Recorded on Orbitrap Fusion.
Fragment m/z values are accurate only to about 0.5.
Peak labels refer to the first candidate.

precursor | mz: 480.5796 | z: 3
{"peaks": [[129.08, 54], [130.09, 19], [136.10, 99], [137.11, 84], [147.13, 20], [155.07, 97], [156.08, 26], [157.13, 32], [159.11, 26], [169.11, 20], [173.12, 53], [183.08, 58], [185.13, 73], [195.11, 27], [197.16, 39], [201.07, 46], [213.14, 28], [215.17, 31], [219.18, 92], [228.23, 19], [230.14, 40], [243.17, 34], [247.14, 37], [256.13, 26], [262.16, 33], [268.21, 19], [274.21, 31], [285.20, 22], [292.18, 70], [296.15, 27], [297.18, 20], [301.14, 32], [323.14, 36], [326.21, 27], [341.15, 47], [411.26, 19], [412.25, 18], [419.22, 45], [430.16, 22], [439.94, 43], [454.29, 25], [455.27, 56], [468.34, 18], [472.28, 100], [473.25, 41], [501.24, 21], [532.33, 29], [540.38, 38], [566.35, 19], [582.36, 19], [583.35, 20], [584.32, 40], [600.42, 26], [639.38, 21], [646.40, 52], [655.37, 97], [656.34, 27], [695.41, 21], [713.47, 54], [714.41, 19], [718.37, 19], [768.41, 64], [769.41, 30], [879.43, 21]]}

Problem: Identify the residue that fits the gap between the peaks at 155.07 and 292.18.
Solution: It works out to 137.11, which fits histidine (H) (residue mass 137.06).

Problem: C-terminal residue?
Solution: Lysine, written K.

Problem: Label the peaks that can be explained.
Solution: y1 at 155.07, y2 at 292.18, y3 at 455.27, y3^2+ at 228.23, y4 at 584.32, y5 at 655.37, y6 at 768.41, b2 at 201.07, y2-18 at 274.21, y7-17 at 879.43, b2-18 at 183.08, b3-18 at 296.15, a2 at 173.12, immonium Y at 136.10, y5 isotope at 656.34, y6 isotope at 769.41

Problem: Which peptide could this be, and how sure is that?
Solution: EAIETQLAEYHK[+8.0142]
Estimated probability: 0.99
Runners-up: none in contention

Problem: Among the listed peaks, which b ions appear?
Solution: b2.

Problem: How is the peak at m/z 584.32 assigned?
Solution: The ion y4 accounts for m/z 584.32: the last 4 residues (EYHK), charge 1+.

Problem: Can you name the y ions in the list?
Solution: y1, y2, y3, y4, y5 and y6.

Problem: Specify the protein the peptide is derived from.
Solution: Kinetochore protein NDC80 homolog (NDC80, O14777), residues 406 to 417.